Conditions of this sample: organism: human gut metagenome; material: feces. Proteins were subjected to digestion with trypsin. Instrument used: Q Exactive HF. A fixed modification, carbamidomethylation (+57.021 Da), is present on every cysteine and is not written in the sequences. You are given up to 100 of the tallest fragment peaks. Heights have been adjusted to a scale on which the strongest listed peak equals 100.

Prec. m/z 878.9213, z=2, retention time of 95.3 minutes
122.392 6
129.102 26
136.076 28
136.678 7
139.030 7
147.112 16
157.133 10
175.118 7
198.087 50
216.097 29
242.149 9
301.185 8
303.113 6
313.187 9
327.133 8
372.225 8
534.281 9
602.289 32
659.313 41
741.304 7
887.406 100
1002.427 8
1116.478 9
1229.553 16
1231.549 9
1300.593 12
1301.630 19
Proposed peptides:
1. GSALQALNDPMGPWGDK (0.99)
Modifications: none
Monoisotopic mass: 1755.8250 Da
Matched intensity: 72%
Cleavages seen: 9 of 16
Neutral mass: 1755.828 Da
Residues whose order the peaks leave open: G1-A3, L4-Q5, P10-M11, P13-D16
Explained peaks: y(1) = 147.112 | y(5) = 602.289 | y(6) = 659.313 | y(8) = 887.406 | y(9) = 1002.427 | y(10) = 1116.478 | y(11) = 1229.553 | y(12) = 1300.593 | b(3) = 216.097 | y(1)-H2O = 129.102 | b(3)-H2O = 198.087 | LQ internal = 242.149 | ALQ internal = 313.187